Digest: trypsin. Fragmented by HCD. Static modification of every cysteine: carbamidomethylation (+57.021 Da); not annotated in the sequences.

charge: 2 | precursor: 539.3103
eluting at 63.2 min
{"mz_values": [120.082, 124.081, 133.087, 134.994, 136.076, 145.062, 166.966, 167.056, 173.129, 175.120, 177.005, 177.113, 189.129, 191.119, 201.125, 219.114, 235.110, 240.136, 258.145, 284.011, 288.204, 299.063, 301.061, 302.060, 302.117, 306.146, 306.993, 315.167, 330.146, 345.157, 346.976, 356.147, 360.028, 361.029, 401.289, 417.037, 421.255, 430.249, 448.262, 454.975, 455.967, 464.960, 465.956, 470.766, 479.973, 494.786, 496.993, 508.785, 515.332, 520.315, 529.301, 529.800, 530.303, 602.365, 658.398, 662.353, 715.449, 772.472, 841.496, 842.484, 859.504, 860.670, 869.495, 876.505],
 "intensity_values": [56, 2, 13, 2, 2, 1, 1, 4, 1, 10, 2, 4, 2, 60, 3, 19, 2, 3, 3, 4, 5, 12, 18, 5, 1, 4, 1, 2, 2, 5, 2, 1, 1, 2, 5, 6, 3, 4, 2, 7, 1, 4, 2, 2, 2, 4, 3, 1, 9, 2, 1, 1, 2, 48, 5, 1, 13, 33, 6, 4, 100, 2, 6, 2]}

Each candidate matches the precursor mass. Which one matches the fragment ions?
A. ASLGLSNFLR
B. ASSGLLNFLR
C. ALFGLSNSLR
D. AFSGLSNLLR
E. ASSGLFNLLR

D = AFSGLSNLLR.

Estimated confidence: almost certain
Fragment assignments:
175.120  y1
288.204  y2
401.289  y3
515.332  y4
602.365  y5
715.449  y6
772.472  y7
859.504  y8
219.114  b2
306.146  b3
841.496  y8-H2O
842.484  y8-NH3
421.255  y8-H2O++
494.786  y9-H2O++
345.157  b4-H2O
191.119  a2
530.303  precursor-H2O++
145.062  SG internal
173.129  LS-CO internal
201.125  LS internal
235.110  FS internal
240.136  SGL-H2O internal
258.145  SGL internal
315.167  LSN internal
120.082  immonium F